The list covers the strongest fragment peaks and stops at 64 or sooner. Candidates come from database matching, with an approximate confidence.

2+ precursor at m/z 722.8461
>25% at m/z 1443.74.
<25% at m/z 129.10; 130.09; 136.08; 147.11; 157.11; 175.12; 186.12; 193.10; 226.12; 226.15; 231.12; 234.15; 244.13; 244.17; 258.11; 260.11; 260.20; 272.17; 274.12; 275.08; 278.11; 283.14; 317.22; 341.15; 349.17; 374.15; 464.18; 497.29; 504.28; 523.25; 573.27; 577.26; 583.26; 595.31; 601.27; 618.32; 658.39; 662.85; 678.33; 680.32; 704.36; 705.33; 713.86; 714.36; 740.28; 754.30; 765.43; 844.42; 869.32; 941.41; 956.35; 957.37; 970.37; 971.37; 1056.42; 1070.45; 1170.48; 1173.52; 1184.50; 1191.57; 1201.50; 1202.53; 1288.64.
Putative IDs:
#1 GYDKHPENPYPK [90%]
PTMs: none
Monoisotopic mass: 1443.6783 Da
Matched intensity: 26%
Protein match: NADP-dependent oxidoreductase domain-containing protein (g.21769, A0A1B6EW77)
Fragment annotation:
129.10 y1-18
130.09 y1-17
136.08 imm Y
147.11 y1
193.10 a2
226.15 y2-18
244.17 y2
341.15 PEN internal
504.28 y4
583.26 b5-18
601.27 b5
618.32 y5
680.32 b6-18
844.42 y7
941.41 b8
1184.50 b10-17

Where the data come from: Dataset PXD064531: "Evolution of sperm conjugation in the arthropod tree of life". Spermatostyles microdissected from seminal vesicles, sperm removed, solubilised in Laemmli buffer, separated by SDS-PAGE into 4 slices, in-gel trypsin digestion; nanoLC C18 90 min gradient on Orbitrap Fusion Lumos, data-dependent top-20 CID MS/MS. The proteins had been digested by trypsin. Analysis was carried out on Orbitrap Fusion Lumos.